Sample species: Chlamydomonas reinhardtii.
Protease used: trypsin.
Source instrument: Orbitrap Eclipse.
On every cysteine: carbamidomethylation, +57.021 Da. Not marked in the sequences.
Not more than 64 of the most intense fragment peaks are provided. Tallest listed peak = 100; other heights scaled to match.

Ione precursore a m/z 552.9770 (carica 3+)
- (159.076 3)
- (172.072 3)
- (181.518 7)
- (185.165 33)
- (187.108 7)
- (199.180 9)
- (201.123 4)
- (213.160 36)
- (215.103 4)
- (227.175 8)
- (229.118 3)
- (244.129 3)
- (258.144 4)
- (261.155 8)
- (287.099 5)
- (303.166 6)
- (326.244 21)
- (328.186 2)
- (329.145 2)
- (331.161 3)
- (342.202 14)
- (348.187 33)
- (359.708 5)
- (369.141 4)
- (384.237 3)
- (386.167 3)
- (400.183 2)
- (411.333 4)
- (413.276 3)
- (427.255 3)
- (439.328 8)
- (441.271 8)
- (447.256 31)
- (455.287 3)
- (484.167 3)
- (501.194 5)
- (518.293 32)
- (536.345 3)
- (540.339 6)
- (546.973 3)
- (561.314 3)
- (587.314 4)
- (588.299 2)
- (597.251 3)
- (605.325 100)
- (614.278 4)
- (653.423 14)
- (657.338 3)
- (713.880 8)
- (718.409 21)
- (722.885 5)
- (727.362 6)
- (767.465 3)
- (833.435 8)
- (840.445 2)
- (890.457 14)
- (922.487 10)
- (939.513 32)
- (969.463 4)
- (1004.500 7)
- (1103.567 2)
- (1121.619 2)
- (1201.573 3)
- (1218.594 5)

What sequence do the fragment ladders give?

For precursor m/z 552.9770 and charge 3+: neutral mass 1655.909 Da.

y series, read from the C-terminus, beginning at water plus a proton (19.018):
y2 261.155: +242.137 = a gap that could be E + L/I, or K + N
y3 348.187: +87.032 = S
y4 447.256: +99.069 = V
y5 518.293: +71.037 = A
y6 605.325: +87.032 = S
y7 718.409: +113.084 = L/I
y8 833.435: +115.026 = D
y9 890.457: +57.022 = G
y10 1004.500: +114.043 = N
y11 1103.567: +99.067 = V
y12 1218.594: +115.027 = D
Difference between MH+ and the last y ion: 438.32 = a stretch that the mass alone does not identify

Start at 1.007 (a proton) and follow the b series from the N-terminus:
b2 213.160: +212.153 = a gap that could be L/I + V
b3 326.244: +113.084 = L/I
b4 439.328: +113.084 = L/I
b6 653.423: +214.095 = a gap that could be D + V
b7 767.465: +114.042 = N
b9 939.513: +172.048 = a gap that could be D + G

That gives [212.153 Da]LLDVNGDLSAVS[242.137 Da]; these steps do not settle the rest. L is written for L/I.

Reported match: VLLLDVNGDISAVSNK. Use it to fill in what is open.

212.153: VL, 212.152 by calculation
242.137: NK, 242.138 by calculation
The peptide's calculated mass is 1655.909 Da.

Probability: 99%
What each peak is:
m/z 261.155: y(2) +NK
m/z 348.187: y(3) +S
m/z 447.256: y(4) +V
m/z 518.293: y(5) +A
m/z 605.325: y(6) +S
m/z 303.166: y(6)++
m/z 718.409: y(7) +I
m/z 359.708: y(7)++
m/z 833.435: y(8) +D
m/z 890.457: y(9) +G
m/z 1004.500: y(10) +N
m/z 1103.567: y(11) +V
m/z 1218.594: y(12) +D
m/z 722.885: y(14)++ +LL
m/z 213.160: b(2) +VL
m/z 326.244: b(3) +L
m/z 439.328: b(4) +L
m/z 653.423: b(6) +DV
m/z 767.465: b(7) +N
m/z 939.513: b(9) +GD
m/z 244.129: y(2)-NH3
m/z 331.161: y(3)-NH3
m/z 587.314: y(6)-H2O
m/z 588.299: y(6)-NH3
m/z 1201.573: y(12)-NH3
m/z 657.338: y(13)-H2O++
m/z 713.880: y(14)-H2O++
m/z 536.345: b(5)-H2O
m/z 922.487: b(9)-NH3
m/z 1121.619: b(11)-H2O
m/z 185.165: a(2)
m/z 411.333: a(4)
m/z 546.973: precursor-H2O+++
m/z 159.076: internal-SA
m/z 172.072: internal-NG
m/z 187.108: internal-VS
m/z 199.180: internal-LL-CO
m/z 201.123: internal-IS
m/z 215.103: internal-DV
m/z 227.175: internal-LL
m/z 229.118: internal-LD
m/z 258.144: internal-SAV
m/z 287.099: internal-NGD
m/z 328.186: internal-LDV
m/z 329.145: internal-DVN
m/z 342.202: internal-LLD
m/z 386.167: internal-DVNG
m/z 400.183: internal-NGDI
m/z 441.271: internal-LLDV
m/z 455.287: internal-LLLD